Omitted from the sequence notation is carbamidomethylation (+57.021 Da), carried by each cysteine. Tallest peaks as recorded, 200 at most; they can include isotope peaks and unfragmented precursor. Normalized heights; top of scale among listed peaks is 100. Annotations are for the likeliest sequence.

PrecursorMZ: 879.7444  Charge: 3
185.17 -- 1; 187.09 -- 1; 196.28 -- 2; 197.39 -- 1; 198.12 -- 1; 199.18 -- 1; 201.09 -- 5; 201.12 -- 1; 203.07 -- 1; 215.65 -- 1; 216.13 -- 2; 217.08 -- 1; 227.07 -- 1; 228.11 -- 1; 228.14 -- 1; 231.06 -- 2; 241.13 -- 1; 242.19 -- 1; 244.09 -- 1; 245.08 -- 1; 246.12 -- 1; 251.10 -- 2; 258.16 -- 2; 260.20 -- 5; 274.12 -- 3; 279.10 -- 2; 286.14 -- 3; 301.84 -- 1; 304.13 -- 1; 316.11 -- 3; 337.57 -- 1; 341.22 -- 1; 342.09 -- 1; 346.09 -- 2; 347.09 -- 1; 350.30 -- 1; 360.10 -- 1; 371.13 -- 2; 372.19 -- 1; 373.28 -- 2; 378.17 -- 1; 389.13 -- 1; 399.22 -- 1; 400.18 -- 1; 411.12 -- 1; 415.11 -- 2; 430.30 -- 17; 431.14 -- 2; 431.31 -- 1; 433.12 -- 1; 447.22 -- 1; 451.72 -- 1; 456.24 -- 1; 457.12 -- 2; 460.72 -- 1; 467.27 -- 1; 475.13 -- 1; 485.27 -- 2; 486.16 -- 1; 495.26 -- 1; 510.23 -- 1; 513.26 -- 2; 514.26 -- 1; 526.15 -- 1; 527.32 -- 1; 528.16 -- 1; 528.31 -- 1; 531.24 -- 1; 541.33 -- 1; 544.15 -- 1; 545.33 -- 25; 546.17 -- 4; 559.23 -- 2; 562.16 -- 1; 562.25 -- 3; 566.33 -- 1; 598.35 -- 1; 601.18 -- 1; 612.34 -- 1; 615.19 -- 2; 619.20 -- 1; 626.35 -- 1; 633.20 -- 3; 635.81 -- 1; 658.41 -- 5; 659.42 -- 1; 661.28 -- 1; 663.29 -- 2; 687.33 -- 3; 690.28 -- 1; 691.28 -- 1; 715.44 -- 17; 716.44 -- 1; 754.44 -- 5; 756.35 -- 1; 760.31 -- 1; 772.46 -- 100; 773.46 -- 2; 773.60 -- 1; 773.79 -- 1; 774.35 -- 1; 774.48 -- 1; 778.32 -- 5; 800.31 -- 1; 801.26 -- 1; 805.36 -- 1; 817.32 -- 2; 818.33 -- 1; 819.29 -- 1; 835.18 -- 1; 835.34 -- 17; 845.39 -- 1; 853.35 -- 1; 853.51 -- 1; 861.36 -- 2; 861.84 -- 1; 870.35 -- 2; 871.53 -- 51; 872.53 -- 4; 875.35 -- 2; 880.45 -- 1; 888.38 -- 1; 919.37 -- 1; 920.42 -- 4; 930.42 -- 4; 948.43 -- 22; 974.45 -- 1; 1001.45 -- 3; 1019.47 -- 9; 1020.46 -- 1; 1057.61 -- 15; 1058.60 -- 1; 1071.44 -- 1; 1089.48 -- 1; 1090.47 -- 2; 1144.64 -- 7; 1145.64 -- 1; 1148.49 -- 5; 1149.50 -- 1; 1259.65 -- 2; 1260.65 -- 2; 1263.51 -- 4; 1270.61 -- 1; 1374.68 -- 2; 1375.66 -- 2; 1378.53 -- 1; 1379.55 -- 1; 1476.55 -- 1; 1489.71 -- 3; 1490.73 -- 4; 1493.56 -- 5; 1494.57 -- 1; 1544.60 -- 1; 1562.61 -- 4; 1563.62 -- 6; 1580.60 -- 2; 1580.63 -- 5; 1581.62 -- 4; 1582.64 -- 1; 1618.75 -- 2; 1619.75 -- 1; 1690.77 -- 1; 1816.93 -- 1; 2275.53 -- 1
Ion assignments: 260.20 = y2 +LK | 373.28 = y3 +L | 430.30 = y4 +G | 215.65 = y4^2 | 545.33 = y5 +N(deam) | 658.41 = y6 +L | 715.44 = y7 +G | 772.46 = y8 +G | 871.53 = y9 +V | 1057.61 = y10 +W | 1144.64 = y11 +S | 1259.65 = y12 +D | 1374.68 = y13 +D | 1489.71 = y14 +D | 1618.75 = y15 +E | 845.39 = y16^2 +A | 447.22 = b5 | 562.25 = b6 +D | 663.29 = b7 +T | 778.32 = b8 +D | 835.34 = b9 +G | 948.43 = b10 +I | 1019.47 = b11 +A | 1148.49 = b12 +E | 1263.51 = b13 +D | 1493.56 = b15 +DD | 1580.63 = b16 +S | 242.19 = y2-H2O | 528.31 = y5-NH3 | 244.09 = b3-H2O | 372.19 = b4-H2O | 187.09 = b4-NH3^2 | 760.31 = b8-H2O | 817.32 = b9-H2O | 930.42 = b10-H2O | 1001.45 = b11-H2O | 1476.55 = b15-NH3 | 1562.61 = b16-H2O | 875.35 = b17-NH3^2 | 198.12 = int SK-H2O | 201.09 = int AE | 203.07 = int DS | 216.13 = int SK | 217.08 = int DT | 227.07 = int ED-H2O | 228.14 = int GGL | 231.06 = int DD | 245.08 = int ED | 246.12 = int SW-CO | 274.12 = int SW | 286.14 = int DGI | 316.11 = int AED | 342.09 = int EDD-H2O | 346.09 = int DDD | 360.10 = int EDD | 389.13 = int GDTD | 399.22 = int LN(deam)GL | 431.14 = int AEDD | 433.12 = int DDDS | 347.09 = int DDD+i | 431.31 = y4+i | 659.42 = y6+i | 716.44 = y7+i | 773.46 = y8+i | 818.33 = b9-H2O+i | 872.53 = y9+i | 1020.46 = b11+i | 1058.60 = y10+i | 1145.64 = y11+i | 1149.50 = b12+i | 1260.65 = y12+i | 1494.57 = b15+i | 1563.62 = b16-H2O+i | 1581.62 = b16+i | 1619.75 = y15+i
Peptide: SSSKGDTDGIAEDDDSWVGGLN(deam)GLLK (99%)
Elemental formula: C110H173N29O46 | Theoretical neutral mass: 2636.2089 Da | Intensity explained: 80% | Backbone bonds with an ion: 20 of 25 | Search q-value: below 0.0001 | Protein match: Uncharacterized protein (SMACR_05136, A0A8S8ZPV3) | Location: 468-493 | Organism: Sordaria macrospora | Measured neutral mass: 2636.211 Da | Order taken from the database: S1-G5, L25-K26

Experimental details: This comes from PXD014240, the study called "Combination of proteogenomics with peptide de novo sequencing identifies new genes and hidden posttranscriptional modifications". Taxonomy: Sordaria macrospora. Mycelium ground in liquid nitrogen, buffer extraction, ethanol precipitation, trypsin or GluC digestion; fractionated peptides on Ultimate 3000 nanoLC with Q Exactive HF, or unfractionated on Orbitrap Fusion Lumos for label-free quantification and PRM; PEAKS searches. Sample details: strain: R19027 (wild type); genotype: wild type; genome: PRJNA391581; material: mycelium; time: 7 days; medium: BMM liquid medium; method: trypsin digestion, pH 8. enzyme=trypsin.